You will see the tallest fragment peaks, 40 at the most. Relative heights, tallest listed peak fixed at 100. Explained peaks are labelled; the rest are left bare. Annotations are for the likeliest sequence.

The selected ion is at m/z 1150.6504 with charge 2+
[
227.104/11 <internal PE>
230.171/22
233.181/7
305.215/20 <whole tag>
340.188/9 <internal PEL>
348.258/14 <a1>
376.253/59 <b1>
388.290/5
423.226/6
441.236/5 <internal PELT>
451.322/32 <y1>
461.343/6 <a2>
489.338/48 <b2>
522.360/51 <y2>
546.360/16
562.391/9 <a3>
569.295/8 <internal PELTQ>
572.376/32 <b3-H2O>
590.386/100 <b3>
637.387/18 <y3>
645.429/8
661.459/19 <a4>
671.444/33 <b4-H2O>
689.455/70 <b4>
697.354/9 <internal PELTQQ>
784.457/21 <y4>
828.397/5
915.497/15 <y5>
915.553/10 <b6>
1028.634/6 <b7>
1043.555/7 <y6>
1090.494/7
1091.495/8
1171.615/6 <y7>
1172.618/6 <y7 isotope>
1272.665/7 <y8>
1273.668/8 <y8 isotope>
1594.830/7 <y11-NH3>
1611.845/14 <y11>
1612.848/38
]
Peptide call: [TMTpro]-ALTVPELTQQMFDAK[TMTpro] (99%)
PTMs: a TMTpro tag on the N-terminus and a TMTpro tag on K15; Formula: C91[13C]14H172N20[15N]4O30S; Calculated monoisotopic mass: 2299.2743 Da; Intensity explained: 85%; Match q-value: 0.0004

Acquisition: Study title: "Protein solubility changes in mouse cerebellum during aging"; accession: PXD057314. Species sampled: Mus musculus. The study examines how protein solubility in mouse cerebellum changes with age, profiling soluble and insoluble (insolubilome) tissue fractions. Samples were pooled in one 18-plex TMT set, and each run is one basic pH reverse phase fraction of that pooled mix. Sample conditions: run type: fraction series; material: cerebellum; fraction: 20. The protein sample was treated with trypsin for digestion. The instrument was Orbitrap Exploris 480, and the fragmentation method was HCD.